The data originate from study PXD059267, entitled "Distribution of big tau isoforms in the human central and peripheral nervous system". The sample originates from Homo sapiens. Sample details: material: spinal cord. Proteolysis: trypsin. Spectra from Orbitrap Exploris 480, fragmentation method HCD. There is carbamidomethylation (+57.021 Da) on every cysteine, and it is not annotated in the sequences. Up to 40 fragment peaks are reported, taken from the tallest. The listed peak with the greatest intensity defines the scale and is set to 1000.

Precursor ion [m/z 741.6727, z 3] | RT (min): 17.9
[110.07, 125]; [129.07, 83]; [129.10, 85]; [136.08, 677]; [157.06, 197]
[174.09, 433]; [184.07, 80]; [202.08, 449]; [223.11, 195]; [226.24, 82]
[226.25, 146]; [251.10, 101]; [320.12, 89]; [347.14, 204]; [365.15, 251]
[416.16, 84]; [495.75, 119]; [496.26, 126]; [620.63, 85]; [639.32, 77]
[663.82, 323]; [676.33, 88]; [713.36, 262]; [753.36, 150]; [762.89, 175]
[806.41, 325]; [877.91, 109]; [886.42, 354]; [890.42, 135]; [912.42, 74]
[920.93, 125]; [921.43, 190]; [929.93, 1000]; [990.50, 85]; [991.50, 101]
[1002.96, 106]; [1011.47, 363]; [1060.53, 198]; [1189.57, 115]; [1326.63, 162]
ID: NSYSCSVVHEGLHNHH(ox)TTK (35%); NSYSCSVVHEGLHNH(ox)HTTK (35%)
Assigned peaks under the best match: y(5) (639.32), y(6) (753.36), y(7) (890.42), y(9) (1060.53), y(10) (1189.57), y(11) (1326.63), y(11)++ (663.82), y(12)++ (713.36), y(13)++ (762.89), y(14)++ (806.41), y(15)++ (886.42), y(16)++ (929.93), y(17)++ (1011.47), b(2) (202.08), b(3) (365.15), y(1)-H2O (129.10), y(15)-NH3++ (877.91), y(16)-H2O++ (920.93), y(16)-NH3++ (921.43), y(17)-NH3++ (1002.96), b(2)-H2O (184.07), b(3)-H2O (347.14), a(2) (174.09), SY-CO internal (223.11), SY internal (251.10), immonium H (110.07), immonium Y (136.08)